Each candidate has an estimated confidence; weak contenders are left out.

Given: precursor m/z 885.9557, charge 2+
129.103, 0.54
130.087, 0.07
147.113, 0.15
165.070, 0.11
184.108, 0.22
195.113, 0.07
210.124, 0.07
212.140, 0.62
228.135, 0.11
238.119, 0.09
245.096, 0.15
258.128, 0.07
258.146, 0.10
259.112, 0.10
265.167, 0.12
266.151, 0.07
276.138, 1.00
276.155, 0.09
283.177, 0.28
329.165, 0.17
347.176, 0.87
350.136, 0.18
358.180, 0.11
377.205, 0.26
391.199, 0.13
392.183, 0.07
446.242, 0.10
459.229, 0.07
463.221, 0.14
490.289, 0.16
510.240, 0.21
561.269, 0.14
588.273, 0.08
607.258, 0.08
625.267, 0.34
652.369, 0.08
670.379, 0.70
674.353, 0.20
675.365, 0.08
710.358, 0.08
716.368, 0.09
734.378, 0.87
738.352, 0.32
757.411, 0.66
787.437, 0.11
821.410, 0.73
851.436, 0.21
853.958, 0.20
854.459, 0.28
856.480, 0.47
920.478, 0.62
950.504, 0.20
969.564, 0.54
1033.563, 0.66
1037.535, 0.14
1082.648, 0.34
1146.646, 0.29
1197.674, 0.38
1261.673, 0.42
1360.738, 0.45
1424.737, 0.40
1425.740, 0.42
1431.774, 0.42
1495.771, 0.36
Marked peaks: 276.138 [b2], 734.378 [y6], 347.176 [b3], 821.410 [y7], 670.379 [y6-CH4SO], 757.411 [y7-CH4SO], 1033.563 [y9], 212.140 [b2-CH4SO], 920.478 [y8], 969.564 [y9-CH4SO], 129.103 [y1-H2O], 856.480 [y8-CH4SO], 1360.738 [y12-CH4SO], 1425.740 [y12 iso1], 1431.774 [y13-CH4SO], 1261.673 [y11], 1424.737 [y12], 1197.674 [y11-CH4SO], 1495.771 [b13], 1082.648 [y10-CH4SO], 625.267 [b5], 738.352 [b6], 1146.646 [y10], 854.459 [precursor-CH4SO²⁺ iso1], 283.177 [b3-CH4SO], 377.205 [y3], 510.240 [b4], 851.436 [b7], 950.504 [b8], 674.353 [b6-CH4SO], 853.958 [precursor-CH4SO²⁺], 350.136 [int. AYD], 329.165 [b3-H2O], 490.289 [y4], 245.096 [int. PM(ox)], 147.113 [y1], 561.269 [b5-CH4SO], 1037.535 [b9], 463.221 [int. AYDI], 358.180 [int. PM(ox)L], 787.437 [b7-CH4SO], 258.146 [y2-H2O], 446.242 [b4-CH4SO], 259.112 [b2-NH3], 276.155 [y2], 716.368 [y6-H2O], 710.358 [a6], 607.258 [b5-H2O], 588.273 [int. PM(ox)LTE], 675.365 [b6-CH4SO iso1], 392.183 [int. YDI], 459.229 [int. PM(ox)LT], 130.087 [y1-NH3], 258.128 [b2-H2O]
Peptide candidates:
1. M(ox)KAYDIIVSPM(ox)LTEK	99%
PTMs: oxidation on M1 and oxidation on M11
Molecular formula: C78H131N17O25S2
Order not fixed by the main ion series: M1-K2, P10-M11

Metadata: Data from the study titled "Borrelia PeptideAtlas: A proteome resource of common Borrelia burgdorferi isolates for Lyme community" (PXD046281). The sample analysed here came from Borreliella burgdorferi. Recorded for this sample: run type: fraction series; strain: B31-5A4; extract: total proteome, high pH reversed-phase fractionation; fraction: fraction 3.